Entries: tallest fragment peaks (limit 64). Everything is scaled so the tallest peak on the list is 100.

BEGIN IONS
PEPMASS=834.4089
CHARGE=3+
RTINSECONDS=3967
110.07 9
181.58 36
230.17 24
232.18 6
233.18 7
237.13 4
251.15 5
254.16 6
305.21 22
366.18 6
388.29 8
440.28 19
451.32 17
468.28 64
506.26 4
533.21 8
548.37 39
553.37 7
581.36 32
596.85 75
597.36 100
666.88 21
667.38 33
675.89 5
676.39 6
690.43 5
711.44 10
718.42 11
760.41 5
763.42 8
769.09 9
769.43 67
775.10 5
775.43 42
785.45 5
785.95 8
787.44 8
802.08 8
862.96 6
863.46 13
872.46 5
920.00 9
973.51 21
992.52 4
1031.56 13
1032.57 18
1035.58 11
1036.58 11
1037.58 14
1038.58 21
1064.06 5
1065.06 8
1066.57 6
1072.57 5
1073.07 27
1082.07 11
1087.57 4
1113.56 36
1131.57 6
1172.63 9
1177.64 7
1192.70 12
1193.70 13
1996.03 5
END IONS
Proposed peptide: [+304.2071]-YIHS[+79.9663]ADGT[+79.9663]PREVYPK[+304.2071] (confidence 0.99)
PTMs: a TMTpro tag on the N-terminus, phosphorylation on S4, phosphorylation on T8 and a TMTpro tag on K15; Elemental formula: C94[13C]14H169N23[15N]4O36P2; Monoisotopic mass: 2500.2050 Da; Share of listed intensity explained: 49%; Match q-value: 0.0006; From protein: Major facilitator superfamily domain-containing protein, putative (PF3D7_0916000, Q8I2Z2); Location: 66-80; Species: Plasmodium falciparum; Order taken from the database: S4-T8, P9-V12
Ions assigned:
* 110.07 = H immonium
* 305.21 = cleaved tag
* 440.28 = a1
* 451.32 = y1
* 468.28 = b1
* 548.37 = y2
* 553.37 = a2
* 581.36 = b2
* 596.85 = y7++
* 597.36 = y7++ isotope
* 666.88 = y9-H3PO4++
* 667.38 = y9-H3PO4++ isotope
* 690.43 = a3
* 711.44 = y3
* 718.42 = b3
* 787.44 = b4-H3PO4
* 973.51 = b6-H3PO4
* 1192.70 = y7
* 1193.70 = y7 isotope

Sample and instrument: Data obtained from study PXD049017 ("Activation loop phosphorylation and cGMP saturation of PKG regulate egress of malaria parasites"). The sample was obtained from Plasmodium falciparum 3D7. Conditions of this sample: strain: 3D7; material: schizonts; treatment: compound 2 for 2 h then washout for 15 min; extract: phosphopeptides (SMOAC TiO2 and Fe-NTA), high pH reversed-phase fraction; tmt mix: PKG-GFP control, pkg T695A and pkg T695E lines (rapamycin treated), 3 biological x 2 technical replicates; fraction: 4. The proteins were cleaved with trypsin. Mass spectrometer: Orbitrap Eclipse. Fragmentation method: HCD.